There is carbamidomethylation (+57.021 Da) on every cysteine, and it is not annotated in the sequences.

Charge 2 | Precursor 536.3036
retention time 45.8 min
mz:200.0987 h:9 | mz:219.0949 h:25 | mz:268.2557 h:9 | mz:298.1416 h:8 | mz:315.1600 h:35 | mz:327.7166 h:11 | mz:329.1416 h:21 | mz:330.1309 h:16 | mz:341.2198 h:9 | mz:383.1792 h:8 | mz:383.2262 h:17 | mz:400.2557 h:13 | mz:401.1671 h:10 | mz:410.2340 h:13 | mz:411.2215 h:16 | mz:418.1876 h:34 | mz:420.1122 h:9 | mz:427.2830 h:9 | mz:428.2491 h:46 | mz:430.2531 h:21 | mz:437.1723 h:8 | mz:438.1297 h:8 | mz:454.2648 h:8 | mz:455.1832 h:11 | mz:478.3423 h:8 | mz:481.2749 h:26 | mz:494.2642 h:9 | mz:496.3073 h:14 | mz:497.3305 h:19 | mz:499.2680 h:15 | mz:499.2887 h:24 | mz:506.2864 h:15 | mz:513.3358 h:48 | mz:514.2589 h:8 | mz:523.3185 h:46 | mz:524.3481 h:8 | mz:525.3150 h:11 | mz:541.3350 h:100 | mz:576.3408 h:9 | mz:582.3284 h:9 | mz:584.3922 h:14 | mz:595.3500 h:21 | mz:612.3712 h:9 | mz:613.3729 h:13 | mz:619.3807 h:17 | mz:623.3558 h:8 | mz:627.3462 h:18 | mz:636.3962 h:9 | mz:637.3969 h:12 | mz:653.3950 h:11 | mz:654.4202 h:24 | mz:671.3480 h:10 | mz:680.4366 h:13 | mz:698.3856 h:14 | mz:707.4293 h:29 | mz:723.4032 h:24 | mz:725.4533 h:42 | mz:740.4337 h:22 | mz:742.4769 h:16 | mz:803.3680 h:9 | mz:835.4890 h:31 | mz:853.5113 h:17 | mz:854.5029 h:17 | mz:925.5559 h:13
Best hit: LLSNLLAQAE, probability 98%
PTMs: none
Elemental formula: C47H82N12O16
Calculated mass: 1070.5972 Da
Mass error: -4.2 ppm
Share of listed intensity explained: 48%
Bonds covered: 5 of 9
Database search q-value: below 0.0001
Protein: Glucose-6-phosphate isomerase (pgi, B8GY92)
Position in protein: 414-423
Taxon: Caulobacter vibrioides
Measured neutral mass: 1070.593 Da
Peak assignments: 219.0949 -> y2, 329.1416 -> y3-H2O, 330.1309 -> y3-NH3, 341.2198 -> int NLL, 400.2557 -> a4, 401.1671 -> y4-NH3, 410.2340 -> b4-H2O, 411.2215 -> b4-NH3, 418.1876 -> y4, 428.2491 -> b4, 513.3358 -> a5, 514.2589 -> y5-NH3, 523.3185 -> b5-H2O, 541.3350 -> b5, 627.3462 -> y6-NH3, 636.3962 -> b6-H2O, 637.3969 -> b6-NH3, 654.4202 -> b6, 725.4533 -> b7, 835.4890 -> b8-H2O, 853.5113 -> b8

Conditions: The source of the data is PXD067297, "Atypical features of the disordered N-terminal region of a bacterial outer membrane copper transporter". In terms of species, the sample is from Caulobacter vibrioides NA1000. The sample: strain: NA1000; medium: PYE. The protease here was trypsin. Instrument: timsTOF Pro.